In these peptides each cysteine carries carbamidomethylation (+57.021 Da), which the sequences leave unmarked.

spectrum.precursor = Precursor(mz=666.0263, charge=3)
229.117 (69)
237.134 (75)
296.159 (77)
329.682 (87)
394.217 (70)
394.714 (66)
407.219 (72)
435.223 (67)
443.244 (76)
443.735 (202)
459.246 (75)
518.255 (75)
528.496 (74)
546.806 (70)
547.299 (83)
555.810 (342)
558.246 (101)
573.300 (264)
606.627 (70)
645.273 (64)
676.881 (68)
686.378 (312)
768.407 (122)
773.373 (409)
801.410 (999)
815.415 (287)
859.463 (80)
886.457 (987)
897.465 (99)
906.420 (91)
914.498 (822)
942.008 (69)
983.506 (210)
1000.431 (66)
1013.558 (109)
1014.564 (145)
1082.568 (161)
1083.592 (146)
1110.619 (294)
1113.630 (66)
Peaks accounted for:
- y5, 573.300
- y6, 686.378
- y7, 801.410
- y8, 914.498
- y9, 1013.558
- y10, 1110.619
- y10²⁺, 555.810
- y17²⁺, 942.008
- b7, 815.415
- b8, 886.457
- b8²⁺, 443.735
- b9, 983.506
- b10, 1082.568
- y8-NH3, 897.465
- y10-H2O²⁺, 546.806
- y10-NH3²⁺, 547.299
- b8-NH3²⁺, 435.223
- LD internal, 229.117
- VH internal, 237.134
Interpretation: IGVHFNFAPVLDINTNPK
Probability correct: 90%
Monoisotopic mass: 1995.0578 Da
Precursor error: -0.4 ppm
Share of listed intensity explained: 72%
Cleavages seen: 8 of 17
Source protein: beta-N-acetylhexosaminidase (SAMN05444388_102381, A0A1M5J4G6)
Residues: 164-181
Neutral mass: 1995.057 Da
Residues whose order the peaks leave open: G2-F7, N14-K18

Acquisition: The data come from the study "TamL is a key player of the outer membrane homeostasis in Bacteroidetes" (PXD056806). Material from Flavobacterium johnsoniae was analysed. The sample: medium: CYE medium. The peptides result from digestion with trypsin. Acquisition instrument: timsTOF Pro.